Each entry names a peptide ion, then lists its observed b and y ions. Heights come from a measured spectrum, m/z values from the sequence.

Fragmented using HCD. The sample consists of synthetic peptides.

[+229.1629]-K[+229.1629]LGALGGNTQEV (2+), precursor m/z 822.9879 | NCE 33
• 118.086/3 y1
• 247.129/2 y2
• 375.187/4 y3
• 476.235/2 y4
• 499.842/8 b6(2+)
• 528.352/8 b7(2+)
• 585.374/35 b8(2+)
• 587.428/13 b1
• 635.898/45 b9(2+)
• 699.927/78 b10(2+)
• 704.321/2 y7
• 757.534/4 b3
• 764.448/100 b11(2+)
• 817.405/1 y8
• 828.571/13 b4
• 941.655/15 b5
• 998.676/7 b6
• 1055.698/5 b7
• 1058.548/1 y11
• 1169.741/13 b8
• 1270.788/7 b9
• 1398.847/2 b10

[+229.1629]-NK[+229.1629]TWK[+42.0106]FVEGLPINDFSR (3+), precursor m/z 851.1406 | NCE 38
• 175.119/12 y1
• 262.151/3 y2
• 344.213/5 b1
• 351.239/3 b2(2+)
• 401.763/13 b3(2+)
• 409.219/41 y3
• 424.717/9 y7(2+)
• 494.803/23 b4(2+)
• 524.246/3 y4
• 579.855/100 b5(2+)
• 638.289/13 y5
• 653.390/89 b6(2+)
• 701.471/4 b2
• 702.924/37 b7(2+)
• 751.373/5 y6
• 767.445/27 b8(2+)
• 795.956/57 b9(2+)
• 802.519/3 b3
• 848.426/63 y7
• 852.498/16 b10(2+)
• 957.566/2 b12(2+)
• 961.510/6 y8
• 988.598/5 b4
• 1018.532/34 y9
• 1147.574/25 y10
• 1158.703/7 b5
• 1189.151/2 b16(2+)
• 1246.643/14 y11
• 1305.772/5 b6
• 1393.711/13 y12
• 1563.817/3 y13

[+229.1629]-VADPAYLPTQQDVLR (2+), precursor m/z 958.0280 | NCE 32
• 175.119/6 y1
• 288.203/1 y2
• 329.239/16 b1
• 387.271/11 y3
• 400.276/10 b2
• 502.298/1 y4
• 515.303/100 b3
• 612.355/1 b4
• 683.393/5 b5
• 846.456/11 b6
• 956.516/15 y8
• 959.540/15 b7
• 1069.600/6 y9
• 1232.663/3 y10
• 1303.700/2 y11
• 1400.753/64 y12
• 1515.780/4 y13
• 1528.785/2 b12
• 1586.817/6 y14
• 1740.937/1 b14

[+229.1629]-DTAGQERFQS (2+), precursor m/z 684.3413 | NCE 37
• 234.108/11 y2
• 345.197/100 b1
• 381.177/7 y3
• 446.245/36 b2
• 494.256/68 b7(2+)
• 517.282/68 b3
• 537.278/39 y4
• 567.791/16 b8(2+)
• 574.303/41 b4
• 631.820/45 b9(2+)
• 666.321/11 y5
• 702.362/61 b5
• 794.379/5 y6
• 831.405/36 b6
• 851.401/18 y7
• 922.438/20 y8
• 1023.485/77 y9